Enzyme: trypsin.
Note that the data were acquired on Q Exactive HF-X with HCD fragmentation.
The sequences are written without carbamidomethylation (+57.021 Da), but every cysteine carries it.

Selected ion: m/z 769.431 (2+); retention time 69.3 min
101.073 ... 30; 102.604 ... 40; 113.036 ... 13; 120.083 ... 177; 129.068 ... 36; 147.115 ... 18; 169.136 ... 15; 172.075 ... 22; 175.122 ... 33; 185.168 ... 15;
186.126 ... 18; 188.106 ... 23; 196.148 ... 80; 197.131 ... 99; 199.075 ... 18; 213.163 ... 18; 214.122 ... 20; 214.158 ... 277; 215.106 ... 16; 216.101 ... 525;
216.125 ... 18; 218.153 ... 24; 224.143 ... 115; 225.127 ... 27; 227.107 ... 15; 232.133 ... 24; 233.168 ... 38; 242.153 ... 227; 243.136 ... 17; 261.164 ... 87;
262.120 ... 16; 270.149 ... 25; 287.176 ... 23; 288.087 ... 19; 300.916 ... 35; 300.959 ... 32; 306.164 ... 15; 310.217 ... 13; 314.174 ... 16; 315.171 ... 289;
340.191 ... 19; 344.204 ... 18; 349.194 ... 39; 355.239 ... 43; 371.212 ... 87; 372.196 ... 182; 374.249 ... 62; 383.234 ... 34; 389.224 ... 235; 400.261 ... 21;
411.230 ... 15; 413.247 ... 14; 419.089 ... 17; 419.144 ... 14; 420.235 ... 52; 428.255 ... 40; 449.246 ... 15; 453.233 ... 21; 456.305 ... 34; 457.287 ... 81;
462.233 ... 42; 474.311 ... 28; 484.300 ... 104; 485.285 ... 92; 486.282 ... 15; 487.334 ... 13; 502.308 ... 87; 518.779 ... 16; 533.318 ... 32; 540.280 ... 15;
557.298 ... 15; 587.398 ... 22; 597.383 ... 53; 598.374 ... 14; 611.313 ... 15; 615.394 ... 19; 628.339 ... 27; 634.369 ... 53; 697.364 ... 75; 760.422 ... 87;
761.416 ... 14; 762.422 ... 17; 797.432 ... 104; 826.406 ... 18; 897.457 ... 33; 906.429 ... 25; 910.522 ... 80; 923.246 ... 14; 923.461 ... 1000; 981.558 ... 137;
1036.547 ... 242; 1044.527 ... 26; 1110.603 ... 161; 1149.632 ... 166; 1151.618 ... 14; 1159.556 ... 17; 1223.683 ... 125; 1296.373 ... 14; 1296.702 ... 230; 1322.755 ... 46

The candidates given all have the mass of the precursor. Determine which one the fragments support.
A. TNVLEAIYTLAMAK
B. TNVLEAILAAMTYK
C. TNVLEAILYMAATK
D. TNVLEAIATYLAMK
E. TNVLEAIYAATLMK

A
The counts of b and y ions that match are 17 for A, 13 for B, 12 for C, 13 for D and 13 for E.

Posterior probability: 99%
Fragment annotation: 147.115 y1, 188.106 a2, 199.075 b2-NH3, 216.101 b2, 218.153 y2, 287.176 a3, 314.174 int(LEA), 315.171 b3, 349.194 y3, 400.261 a4, 411.230 b4-NH3, 413.247 int(VLEA), 420.235 y4, 428.255 b4, 449.246 int(AIYT), 533.318 y5, 540.280 b5-NH3, 557.298 b5, 611.313 b6-NH3, 628.339 b6, 634.369 y6, 760.422 precursor-H2O^2, 797.432 y7, 910.522 y8, 981.558 y9, 1110.603 y10, 1223.683 y11, 1322.755 y12
Likely also present: QLFLLPELMFMR, 2+, precursor 769.42. Ions: 175.122 y1, 242.153 b2, 306.164 y2, 389.224 b3, 453.233 y3, 502.308 b4, 615.394 b5, 697.364 y5, 826.406 y6, 923.461 y7, 1036.547 y8, 1149.632 y9, 1296.702 y10